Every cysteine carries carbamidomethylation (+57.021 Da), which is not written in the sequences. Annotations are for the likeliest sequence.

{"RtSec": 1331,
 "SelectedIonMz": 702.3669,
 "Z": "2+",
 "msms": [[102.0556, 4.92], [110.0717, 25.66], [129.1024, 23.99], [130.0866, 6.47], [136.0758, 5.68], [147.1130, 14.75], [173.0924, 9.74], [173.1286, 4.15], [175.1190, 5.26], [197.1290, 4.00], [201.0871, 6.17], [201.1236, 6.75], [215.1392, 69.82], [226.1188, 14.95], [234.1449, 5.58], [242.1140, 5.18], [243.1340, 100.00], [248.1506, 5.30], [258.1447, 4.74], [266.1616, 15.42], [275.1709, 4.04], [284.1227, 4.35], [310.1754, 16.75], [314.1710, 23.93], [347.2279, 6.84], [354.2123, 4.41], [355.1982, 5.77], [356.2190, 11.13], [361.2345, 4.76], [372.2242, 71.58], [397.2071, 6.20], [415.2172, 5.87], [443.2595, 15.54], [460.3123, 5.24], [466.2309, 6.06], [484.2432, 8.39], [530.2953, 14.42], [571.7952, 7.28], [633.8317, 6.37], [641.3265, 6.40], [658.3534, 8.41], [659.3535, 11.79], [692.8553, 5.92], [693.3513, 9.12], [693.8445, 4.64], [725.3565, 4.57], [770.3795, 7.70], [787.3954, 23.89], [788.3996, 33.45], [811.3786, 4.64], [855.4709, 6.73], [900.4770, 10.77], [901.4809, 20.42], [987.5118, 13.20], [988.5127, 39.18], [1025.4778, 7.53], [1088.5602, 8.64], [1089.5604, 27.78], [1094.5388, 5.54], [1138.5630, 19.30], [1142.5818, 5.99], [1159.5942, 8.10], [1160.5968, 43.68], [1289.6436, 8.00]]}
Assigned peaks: y1 at 147.1130, y2 at 310.1754, y7 at 811.3786, y9 at 1025.4778, y10 at 1138.5630, y11^2+ at 633.8317, b2 at 266.1616, b10 at 1094.5388, y1-18 at 129.1024, y1-17 at 130.0866, b2-18 at 248.1506, b3-18 at 361.2345, p-18^2+ at 693.3513, p-17^2+ at 693.8445, imm(E) at 102.0556, imm(H) at 110.0717, imm(Y) at 136.0758
Rank 1: HKLDVASVEDYK
Probability correct: 0.90
Formula: C62H98N16O21
Calculated monoisotopic mass: 1402.7092 Da
Error: +7.1 ppm
Intensity explained: 20%
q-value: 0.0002
Protein: T-complex protein 1 subunit epsilon (PSYICH_LOCUS14974, A0A9P0GH00)

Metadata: The specimen is from Psylliodes chrysocephalus. Whole bodies of four females pooled, urea/thiourea extraction, chloroform/methanol precipitation, trypsin digestion in RapiGest, C18 StageTip cleanup; nano-LC reversed phase on Q Exactive HF, data-dependent top-10 HCD, label-free quantification in MaxQuant. Sample conditions: material: whole body, adult females (pool of 4). Digestion: trypsin. Fragmentation | HCD.